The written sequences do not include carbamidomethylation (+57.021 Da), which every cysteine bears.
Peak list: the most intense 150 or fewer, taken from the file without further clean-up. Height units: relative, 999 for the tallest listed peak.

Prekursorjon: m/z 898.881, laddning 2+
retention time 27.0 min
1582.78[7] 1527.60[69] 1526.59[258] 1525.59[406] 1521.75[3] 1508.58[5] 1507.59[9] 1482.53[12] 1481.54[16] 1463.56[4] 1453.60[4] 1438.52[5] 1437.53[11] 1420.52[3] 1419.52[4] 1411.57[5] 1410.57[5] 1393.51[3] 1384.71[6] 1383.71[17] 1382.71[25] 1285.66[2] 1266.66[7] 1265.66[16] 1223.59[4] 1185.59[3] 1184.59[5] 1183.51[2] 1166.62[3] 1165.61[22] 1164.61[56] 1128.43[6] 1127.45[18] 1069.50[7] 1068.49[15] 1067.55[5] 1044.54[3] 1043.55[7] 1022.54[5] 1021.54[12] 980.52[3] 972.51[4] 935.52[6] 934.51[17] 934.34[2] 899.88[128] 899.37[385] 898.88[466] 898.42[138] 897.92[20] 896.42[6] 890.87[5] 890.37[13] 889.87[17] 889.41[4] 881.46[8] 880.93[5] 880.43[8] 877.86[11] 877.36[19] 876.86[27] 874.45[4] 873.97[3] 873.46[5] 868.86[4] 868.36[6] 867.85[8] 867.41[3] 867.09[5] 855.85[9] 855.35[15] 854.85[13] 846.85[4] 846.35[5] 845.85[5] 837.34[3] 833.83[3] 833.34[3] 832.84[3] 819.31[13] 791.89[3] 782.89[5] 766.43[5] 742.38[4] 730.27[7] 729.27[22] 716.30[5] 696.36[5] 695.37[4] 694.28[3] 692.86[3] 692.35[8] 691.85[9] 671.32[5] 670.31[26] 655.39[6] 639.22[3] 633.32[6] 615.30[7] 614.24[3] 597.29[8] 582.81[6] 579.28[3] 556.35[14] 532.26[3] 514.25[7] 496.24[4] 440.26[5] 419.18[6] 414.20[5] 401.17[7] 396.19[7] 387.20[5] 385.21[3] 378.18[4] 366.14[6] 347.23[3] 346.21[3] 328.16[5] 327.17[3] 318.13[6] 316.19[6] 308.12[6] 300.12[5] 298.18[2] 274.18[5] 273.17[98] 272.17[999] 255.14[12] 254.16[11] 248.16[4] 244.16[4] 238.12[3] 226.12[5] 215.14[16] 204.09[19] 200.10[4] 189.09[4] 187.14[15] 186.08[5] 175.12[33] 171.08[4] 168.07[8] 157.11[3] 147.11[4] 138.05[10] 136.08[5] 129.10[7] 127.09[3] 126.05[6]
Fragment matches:
272.17	y2
898.88	precursor^2
1525.59	b14
1526.59	b14+i
273.17	y2+i
1527.60	b14+2i
175.12	y1
670.31	y6
729.27	b6
1127.45	b10
1068.49	y10
255.14	y2-17
254.16	y2-18
1507.59	b14-18
730.27	b6+i
1069.50	y10+i
896.42	y8
387.20	y3
671.32	y6+i
716.30	y13^2
1411.57	b13+i
1410.57	b13
274.18	y2+2i
136.08	imm(Y)
614.24	b5
157.11	y1-18
1183.51	y11
Interpretation: YTTPEDATPEPGEDPR with a sodium ion in place of a proton (+21.982 Da) (unlocalised), 40%
Observed mass: 1795.747 Da

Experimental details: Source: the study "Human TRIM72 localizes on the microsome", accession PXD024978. Taxon: Homo sapiens. Experimental condition: strain: HEK293T; material: TRIM72-bound microvesicle fraction (size exclusion chromatography); genotype: overexpression of 2xStrep-tagged human TRIM72; time: 48 h after transfection; extract: streptactin affinity purification and size exclusion fraction, FASP digest. The protease used was trypsin. Instrument: Q Exactive (fragmentation by HCD).